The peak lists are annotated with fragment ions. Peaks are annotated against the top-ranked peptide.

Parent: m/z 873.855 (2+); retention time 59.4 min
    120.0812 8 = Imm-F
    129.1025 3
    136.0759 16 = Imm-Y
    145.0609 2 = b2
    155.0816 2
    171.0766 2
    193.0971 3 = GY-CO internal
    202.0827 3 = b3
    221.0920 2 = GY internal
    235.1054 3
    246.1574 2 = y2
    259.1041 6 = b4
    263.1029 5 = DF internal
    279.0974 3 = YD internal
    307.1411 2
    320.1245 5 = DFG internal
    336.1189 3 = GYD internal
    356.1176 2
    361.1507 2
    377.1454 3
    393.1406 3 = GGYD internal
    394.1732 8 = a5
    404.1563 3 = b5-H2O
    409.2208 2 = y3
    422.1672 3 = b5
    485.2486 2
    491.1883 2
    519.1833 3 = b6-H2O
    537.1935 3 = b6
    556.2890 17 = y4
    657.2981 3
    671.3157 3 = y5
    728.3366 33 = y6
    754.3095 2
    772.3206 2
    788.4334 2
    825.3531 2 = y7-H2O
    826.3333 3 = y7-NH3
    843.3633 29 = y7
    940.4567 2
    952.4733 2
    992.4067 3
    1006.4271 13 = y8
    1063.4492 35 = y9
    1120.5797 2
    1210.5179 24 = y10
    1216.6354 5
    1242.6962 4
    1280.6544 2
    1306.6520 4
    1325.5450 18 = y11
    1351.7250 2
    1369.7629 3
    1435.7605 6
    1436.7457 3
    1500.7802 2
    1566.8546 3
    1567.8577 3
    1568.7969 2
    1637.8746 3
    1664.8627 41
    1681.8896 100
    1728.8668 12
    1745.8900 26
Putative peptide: SGGGYDFGYDGDFYRA, probability 99%
Chemical formula: C79H99N19O27 | Calculated monoisotopic mass: 1745.6958 Da | Intensity explained: 50% | Backbone bonds with an ion: 13 of 15 | Protein's organism: Homo sapiens | Neutral mass: 1745.695 Da | Residues whose order the peaks leave open: S1-G2, R15-A16

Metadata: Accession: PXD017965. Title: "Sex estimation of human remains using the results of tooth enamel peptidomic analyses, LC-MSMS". Sample source (organism): Homo sapiens. Enamel etched with 1.5 M HCl (three 4-min or one 10-min incubation), dried, desalted on SDB-XC StageTips; nanoLC on 50 cm C18 column, Q Exactive Plus, data-dependent HCD MS/MS. Sample conditions: material: tooth enamel (archaeological remains). Peptides analyzed as is, no protease digest.